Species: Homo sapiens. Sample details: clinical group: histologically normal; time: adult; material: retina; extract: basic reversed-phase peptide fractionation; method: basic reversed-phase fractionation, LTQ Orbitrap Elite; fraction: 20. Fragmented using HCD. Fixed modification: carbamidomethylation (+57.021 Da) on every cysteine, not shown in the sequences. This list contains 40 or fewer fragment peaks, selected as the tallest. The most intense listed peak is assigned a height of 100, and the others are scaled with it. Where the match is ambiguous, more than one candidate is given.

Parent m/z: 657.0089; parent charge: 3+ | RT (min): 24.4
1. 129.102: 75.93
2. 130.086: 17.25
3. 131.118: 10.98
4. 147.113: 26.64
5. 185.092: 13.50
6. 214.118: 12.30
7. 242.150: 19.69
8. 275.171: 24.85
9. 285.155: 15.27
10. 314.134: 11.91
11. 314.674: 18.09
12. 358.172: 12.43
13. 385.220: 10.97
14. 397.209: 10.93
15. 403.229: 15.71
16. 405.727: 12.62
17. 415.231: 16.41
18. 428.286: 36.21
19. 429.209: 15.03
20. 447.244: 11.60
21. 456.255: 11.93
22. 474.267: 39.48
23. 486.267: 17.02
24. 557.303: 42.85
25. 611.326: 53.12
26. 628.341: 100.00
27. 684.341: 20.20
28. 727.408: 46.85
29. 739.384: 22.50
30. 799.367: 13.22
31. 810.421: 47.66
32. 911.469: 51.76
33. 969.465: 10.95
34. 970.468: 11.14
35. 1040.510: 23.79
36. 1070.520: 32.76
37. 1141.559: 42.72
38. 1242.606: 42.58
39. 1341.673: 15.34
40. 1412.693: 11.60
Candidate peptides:
#1 KSGAAAAAVTTETAQHAQGAK: confident
Mods: none | Elemental formula: C81H137N27O30 | Theoretical neutral mass: 1968.0025 Da | Share of listed intensity explained: 79% | Bond coverage: 15 of 20 | Source protein: Ferrochelatase, mitochondrial (FECH, P22830) | Residues: 37-57 | Observed mass: 1968.005 Da | Stretches of unproven order: K1-A5, G19-A20
Explained peaks: b8 = 628.341 | y1-H2O = 129.102 | y6 = 611.326 | y9 = 911.469 | y8 = 810.421 | b9 = 727.408 | b7 = 557.303 | y11 = 1141.559 | y12 = 1242.606 | y5 = 474.267 | y1 = 147.113 | y3 = 275.171 | y10 = 1040.510 | y7 = 739.384 | AAV internal = 242.150 | b8^2 = 314.674 | y1-NH3 = 130.086 | b6 = 486.267 | b5 = 415.231 | y4 = 403.229 | y13 = 1341.673 | AAAA internal = 285.155 | b10-H2O^2 = 405.727 | AAA internal = 214.118 | b11-H2O^2 = 456.255 | y4-H2O = 385.220